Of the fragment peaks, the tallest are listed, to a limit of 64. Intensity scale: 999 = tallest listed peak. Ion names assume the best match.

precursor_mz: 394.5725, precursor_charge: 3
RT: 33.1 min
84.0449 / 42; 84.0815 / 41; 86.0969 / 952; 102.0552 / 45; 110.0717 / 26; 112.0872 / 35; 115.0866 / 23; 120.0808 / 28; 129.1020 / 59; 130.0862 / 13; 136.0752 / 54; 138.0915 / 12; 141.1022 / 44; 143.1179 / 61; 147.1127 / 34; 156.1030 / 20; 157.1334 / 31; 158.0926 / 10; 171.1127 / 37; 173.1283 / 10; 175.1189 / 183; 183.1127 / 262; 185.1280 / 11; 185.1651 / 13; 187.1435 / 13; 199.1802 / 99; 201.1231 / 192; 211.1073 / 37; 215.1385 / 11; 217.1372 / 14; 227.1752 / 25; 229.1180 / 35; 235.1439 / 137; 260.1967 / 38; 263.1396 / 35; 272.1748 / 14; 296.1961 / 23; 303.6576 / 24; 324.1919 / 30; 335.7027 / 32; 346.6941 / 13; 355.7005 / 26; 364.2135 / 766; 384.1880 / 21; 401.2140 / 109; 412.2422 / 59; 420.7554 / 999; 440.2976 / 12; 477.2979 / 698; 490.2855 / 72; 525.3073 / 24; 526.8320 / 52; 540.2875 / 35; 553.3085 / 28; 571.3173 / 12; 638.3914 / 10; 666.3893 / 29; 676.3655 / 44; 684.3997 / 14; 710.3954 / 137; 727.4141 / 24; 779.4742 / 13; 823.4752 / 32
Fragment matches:
175.1189,y1 +R
401.2140,y3 +PE
335.7027,y5²⁺ +LR
727.4141,y6 +G
364.2135,y6²⁺
420.7554,y7²⁺ +L
477.2979,y8²⁺ +I
526.8320,y9²⁺ +V
229.1180,b2 +EV
158.0926,y1-NH3
384.1880,y3-NH3
540.2875,y4-NH3
710.3954,y6-NH3
355.7005,y6-NH3²⁺
823.4752,y7-NH3
412.2422,y7-NH3²⁺
211.1073,b2-H2O
324.1919,b3-H2O
102.0552,a1
201.1231,a2
143.1179,LG-CO internal
171.1127,LG internal
199.1802,IL-CO internal
227.1752,IL internal
440.2976,LGLR internal
84.0449,immonium E-H2O
86.0969,immonium L/I
112.0872,immonium R-NH3
Candidate: EVILGLRPER (99%)
Error: +2.4 ppm | Share of listed intensity explained: 79% | Backbone bonds with an ion: 7 of 9 | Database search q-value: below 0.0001 | Measured neutral mass: 1180.696 Da | Stretches of unproven order: L6-R7, P8-E9

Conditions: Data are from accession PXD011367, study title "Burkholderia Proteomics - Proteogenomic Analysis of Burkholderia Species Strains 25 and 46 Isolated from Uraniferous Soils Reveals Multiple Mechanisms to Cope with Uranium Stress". Sampled organism(s): Burkholderia sp. H5.7(2011). The peptides come from proteins digested with trypsin. Source instrument: Q Exactive.